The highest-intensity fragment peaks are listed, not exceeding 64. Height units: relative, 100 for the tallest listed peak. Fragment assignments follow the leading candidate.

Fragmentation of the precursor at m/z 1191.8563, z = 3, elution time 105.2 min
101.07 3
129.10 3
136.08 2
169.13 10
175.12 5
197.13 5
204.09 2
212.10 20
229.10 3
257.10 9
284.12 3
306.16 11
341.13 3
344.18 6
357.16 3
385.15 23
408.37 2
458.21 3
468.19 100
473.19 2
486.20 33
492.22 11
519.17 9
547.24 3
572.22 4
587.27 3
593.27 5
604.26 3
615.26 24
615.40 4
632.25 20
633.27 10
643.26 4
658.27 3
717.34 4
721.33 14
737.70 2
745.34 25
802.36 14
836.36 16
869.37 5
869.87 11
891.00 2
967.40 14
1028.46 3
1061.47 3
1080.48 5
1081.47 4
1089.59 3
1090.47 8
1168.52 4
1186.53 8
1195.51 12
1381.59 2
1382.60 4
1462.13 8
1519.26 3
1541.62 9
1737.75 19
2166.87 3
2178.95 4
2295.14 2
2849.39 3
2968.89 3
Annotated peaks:
  175.12 y(1) +R
  306.16 y(2) +M
  492.22 y(4) +GE
  593.27 y(5) +T
  721.33 y(6) +Q
  836.36 y(7) +D
  967.40 y(8) +M
  1080.48 y(9) +L
  1195.51 y(10) +D
  1381.59 y(11) +W
  1541.62 y(12) +C[Carbamidomethyl]
  1737.75 y(14) +PV
  869.37 y(14)(2+)
  1462.13 y(25)(2+)
  385.15 b(3)-NH3
  486.20 b(4)-NH3
  633.27 b(5)-NH3
  284.12 int(GPE)
  357.16 int(PVC[Carbamidomethyl])
  458.21 int(TPVC[Carbamidomethyl])
  519.17 int(PTC[Carbamidomethyl]C[Carbamidomethyl])
  547.24 int(C[Carbamidomethyl]C[Carbamidomethyl]LL)
  632.25 int(PTC[Carbamidomethyl]C[Carbamidomethyl]L)
  658.27 int(PVC[Carbamidomethyl]WD)
  745.34 int(PTC[Carbamidomethyl]C[Carbamidomethyl]LL)
  101.07 immonium Q
  869.87 y(14)(2+)+i
  1382.60 y(11)+i
Match: C[Carbamidomethyl]IQTFPTC[Carbamidomethyl]C[Carbamidomethyl]LLGPEGTPVC[Carbamidomethyl]WDLMDQTGEMR as its M+1 isotope, 0.85
Matched intensity: 50%; Bonds covered: 13 of 29; Protein match: Glycine N-acyltransferase (GLYAT, Q6IB77); Residues: 200-229; Species: Homo sapiens

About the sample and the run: The biological material was derived from Homo sapiens. The sample: material: kidney tissue; method: LC-MS/MS, Q Exactive HF. Protease: trypsin. For these spectra the fragmentation method was HCD.